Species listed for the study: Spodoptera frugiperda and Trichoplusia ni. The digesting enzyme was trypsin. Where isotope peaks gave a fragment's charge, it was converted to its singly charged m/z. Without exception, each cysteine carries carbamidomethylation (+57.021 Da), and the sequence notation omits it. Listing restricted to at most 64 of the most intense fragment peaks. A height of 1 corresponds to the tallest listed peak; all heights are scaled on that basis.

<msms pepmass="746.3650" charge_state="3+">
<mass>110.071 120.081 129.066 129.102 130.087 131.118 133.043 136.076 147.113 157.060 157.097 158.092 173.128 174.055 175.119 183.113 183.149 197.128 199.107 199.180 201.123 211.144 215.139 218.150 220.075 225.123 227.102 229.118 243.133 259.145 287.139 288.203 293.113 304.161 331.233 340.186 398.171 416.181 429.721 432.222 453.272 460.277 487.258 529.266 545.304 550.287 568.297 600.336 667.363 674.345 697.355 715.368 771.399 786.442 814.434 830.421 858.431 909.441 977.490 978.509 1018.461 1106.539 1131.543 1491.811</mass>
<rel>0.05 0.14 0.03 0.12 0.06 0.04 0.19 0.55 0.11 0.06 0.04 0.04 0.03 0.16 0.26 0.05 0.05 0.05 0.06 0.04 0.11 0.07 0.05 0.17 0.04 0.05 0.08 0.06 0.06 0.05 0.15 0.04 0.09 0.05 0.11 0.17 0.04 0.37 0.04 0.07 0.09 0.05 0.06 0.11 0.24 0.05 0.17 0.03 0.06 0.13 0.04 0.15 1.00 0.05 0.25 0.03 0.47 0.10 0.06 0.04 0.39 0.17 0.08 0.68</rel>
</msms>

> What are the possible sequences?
{"FPLELDVYELCSPELQER": "very strong, 99%"}

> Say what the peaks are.
771.399 = y6 | 136.076 = imm. Y | 858.431 = y7 | 1018.461 = y8 | 175.119 = y1 | 814.434 = b7 | 545.304 = y4 | 133.043 = imm. C(cam) | 340.186 = internal PLE | 568.297 = internal PLELD | 1106.539 = b9 | 287.139 = y2-NH3 | 715.368 = b6 | 120.081 = imm. F | 674.345 = y5 | 201.123 = internal LD-CO | 453.272 = internal PLEL | 293.113 = internal YE | 1131.543 = y9 | 227.102 = internal PE | 211.144 = internal PL | 432.222 = y3 | 487.258 = b4 | 977.490 = b8 | 243.133 = internal LE | 667.363 = internal PLELDV | 199.107 = internal PE-CO | 229.118 = internal LD | 304.161 = y2 | 215.139 = internal LE-CO | 183.149 = internal PL-CO | 786.442 = a7 | 225.123 = internal LE-H2O | 697.355 = b6-H2O | 429.721 = y7^2 | 158.092 = y1-NH3 | 600.336 = b5

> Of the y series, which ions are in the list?
y1, y2, y3, y4, y5, y6, y7, y8 and y9.

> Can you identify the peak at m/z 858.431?
It is y7 at m/z 858.431: the last 7 residues (SPELQER), charge 1+.

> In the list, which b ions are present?
b4, b5, b6, b7, b8 and b9.

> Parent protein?
Ubiquitin carboxyl-terminal hydrolase (LOC118265897, A0A2H1WNJ8, Spodoptera frugiperda), residues 334 to 351.